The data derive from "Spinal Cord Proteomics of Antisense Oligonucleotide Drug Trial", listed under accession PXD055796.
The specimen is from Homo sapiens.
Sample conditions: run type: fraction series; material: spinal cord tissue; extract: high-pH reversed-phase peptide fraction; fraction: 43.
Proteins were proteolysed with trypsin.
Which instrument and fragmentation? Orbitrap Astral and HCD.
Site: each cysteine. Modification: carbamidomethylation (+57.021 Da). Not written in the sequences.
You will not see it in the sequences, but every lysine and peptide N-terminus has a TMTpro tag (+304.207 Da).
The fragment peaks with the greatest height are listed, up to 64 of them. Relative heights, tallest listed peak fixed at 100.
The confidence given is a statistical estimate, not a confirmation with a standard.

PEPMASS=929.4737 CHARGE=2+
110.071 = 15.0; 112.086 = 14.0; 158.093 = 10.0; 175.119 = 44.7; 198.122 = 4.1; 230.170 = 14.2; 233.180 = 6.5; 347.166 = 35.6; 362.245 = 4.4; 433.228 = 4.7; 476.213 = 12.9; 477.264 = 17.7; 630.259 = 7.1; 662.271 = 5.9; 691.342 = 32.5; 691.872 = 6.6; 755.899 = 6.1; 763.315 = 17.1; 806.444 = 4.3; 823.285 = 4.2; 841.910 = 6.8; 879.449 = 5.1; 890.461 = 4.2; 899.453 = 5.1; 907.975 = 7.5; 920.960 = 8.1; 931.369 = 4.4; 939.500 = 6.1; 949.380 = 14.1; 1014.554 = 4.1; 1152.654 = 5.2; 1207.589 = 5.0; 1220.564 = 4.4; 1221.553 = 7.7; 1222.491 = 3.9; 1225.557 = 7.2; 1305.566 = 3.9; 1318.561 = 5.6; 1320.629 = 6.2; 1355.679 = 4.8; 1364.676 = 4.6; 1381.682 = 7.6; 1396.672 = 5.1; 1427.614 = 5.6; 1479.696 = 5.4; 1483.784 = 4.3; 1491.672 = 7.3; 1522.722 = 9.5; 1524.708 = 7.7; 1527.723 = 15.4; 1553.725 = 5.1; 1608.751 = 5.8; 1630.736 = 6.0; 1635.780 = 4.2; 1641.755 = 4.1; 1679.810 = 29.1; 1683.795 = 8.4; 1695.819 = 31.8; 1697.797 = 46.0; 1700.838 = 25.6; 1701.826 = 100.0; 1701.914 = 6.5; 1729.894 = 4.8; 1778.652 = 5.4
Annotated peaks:
y1 +R 175.119
y3 +GD 347.166
y4 +Q[Deamidated] 476.213
y6 +GE 662.271
y7 +T 763.315
y9 +GE 949.380
y10 +K 1381.682
y10++ 691.342
b2 +GD 477.264
b8++ 691.872
y1-NH3 158.093
y9-H2O 931.369
y10-NH3 1364.676
y11-NH3 1479.696
precursor-NH3++ 920.960
immonium R-NH3 112.086
Sequence: GDKGETGEQ[Deamidated]GDR 98%
Modified residues: deamidation on Q9
Molecular formula: C63[13C]14H126N18[15N]4O30
Cleavages seen: 7 of 11
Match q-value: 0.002
Neutral mass: 1856.933 Da